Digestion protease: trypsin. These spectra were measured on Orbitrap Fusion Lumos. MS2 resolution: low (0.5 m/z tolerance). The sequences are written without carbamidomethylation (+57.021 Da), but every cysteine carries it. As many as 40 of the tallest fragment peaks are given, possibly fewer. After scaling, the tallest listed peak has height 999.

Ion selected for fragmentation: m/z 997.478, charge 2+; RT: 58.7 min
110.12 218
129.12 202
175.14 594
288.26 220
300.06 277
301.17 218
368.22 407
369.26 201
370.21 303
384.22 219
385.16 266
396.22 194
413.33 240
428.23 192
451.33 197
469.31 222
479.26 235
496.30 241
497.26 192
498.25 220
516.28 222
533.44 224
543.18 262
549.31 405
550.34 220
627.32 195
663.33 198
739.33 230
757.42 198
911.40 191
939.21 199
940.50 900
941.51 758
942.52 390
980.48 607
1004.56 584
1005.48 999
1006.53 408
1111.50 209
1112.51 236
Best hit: GANGLM(+15.99)TGTGNPSASINM(+15.99)IR, 90%
Mods: oxidation on M6 and oxidation on M18; Calculated mass: 1992.9357 Da; Backbone bonds with an ion: 7 of 19; Neutral mass: 1992.941 Da
Ion assignments:
  129.12 b2
  175.14 y1
  288.26 y2
  300.06 b4
  385.16 a5
  396.22 b5-NH3
  413.33 b5
  543.18 b6-NH3
  549.31 y4
  1004.56 y9